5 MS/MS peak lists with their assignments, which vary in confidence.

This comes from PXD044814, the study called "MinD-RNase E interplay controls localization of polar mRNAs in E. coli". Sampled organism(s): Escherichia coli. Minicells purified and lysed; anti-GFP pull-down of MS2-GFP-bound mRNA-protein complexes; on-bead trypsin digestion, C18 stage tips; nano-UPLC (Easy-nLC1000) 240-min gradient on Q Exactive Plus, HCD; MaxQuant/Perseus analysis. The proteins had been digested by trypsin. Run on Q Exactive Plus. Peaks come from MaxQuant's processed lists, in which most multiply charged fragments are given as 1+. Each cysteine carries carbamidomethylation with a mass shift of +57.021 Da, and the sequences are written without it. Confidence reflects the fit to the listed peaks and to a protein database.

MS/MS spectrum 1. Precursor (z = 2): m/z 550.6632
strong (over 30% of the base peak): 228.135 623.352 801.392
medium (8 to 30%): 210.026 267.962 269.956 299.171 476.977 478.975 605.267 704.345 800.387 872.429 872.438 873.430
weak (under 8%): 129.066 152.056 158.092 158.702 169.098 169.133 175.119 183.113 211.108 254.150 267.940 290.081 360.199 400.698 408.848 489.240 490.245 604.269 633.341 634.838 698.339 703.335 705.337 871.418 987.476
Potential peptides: unknown

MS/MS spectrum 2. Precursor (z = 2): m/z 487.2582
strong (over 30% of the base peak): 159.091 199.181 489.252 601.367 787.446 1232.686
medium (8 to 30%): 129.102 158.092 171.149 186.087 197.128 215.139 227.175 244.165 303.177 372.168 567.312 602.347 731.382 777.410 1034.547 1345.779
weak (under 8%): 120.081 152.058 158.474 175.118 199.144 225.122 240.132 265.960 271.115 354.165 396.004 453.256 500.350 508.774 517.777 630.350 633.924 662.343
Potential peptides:
- ELEIWAGR (95%)
Mass error: -1.1 ppm
Share of listed intensity explained: 26%
Cleavages seen: 4 of 7
Order not fixed by the main ion series: E1-L2, E3-I4, A6-G7
Peaks accounted for: immonium W at 159.091, y4 at 489.252, y1-NH3 at 158.092, a2 at 215.139, y6 at 731.382, y3 at 303.177, b3-H2O at 354.165, y1 at 175.118, b2-H2O at 225.122

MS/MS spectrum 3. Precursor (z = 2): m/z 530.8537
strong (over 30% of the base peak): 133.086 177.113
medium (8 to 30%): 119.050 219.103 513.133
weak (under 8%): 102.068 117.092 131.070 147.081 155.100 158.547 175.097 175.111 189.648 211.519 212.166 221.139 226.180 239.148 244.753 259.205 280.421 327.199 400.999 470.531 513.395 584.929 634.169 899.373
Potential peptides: unknown

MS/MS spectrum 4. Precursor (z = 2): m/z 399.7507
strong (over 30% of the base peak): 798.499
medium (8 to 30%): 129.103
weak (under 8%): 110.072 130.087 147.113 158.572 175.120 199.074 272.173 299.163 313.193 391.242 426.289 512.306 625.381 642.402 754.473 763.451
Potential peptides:
- GVLRTPR (80%)
Peaks accounted for: precursor at 798.499, a2 at 129.103, y5-NH3 at 625.381, y2 at 272.173, y1 at 175.120, precursor-NH3(2+) at 391.242, b4 at 426.289, y5-NH3(2+) at 313.193, y5 at 642.402

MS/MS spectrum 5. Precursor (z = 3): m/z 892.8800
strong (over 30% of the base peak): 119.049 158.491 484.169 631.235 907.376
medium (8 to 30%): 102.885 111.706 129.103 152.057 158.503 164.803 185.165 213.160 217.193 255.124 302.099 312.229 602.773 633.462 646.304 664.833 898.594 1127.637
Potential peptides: unknown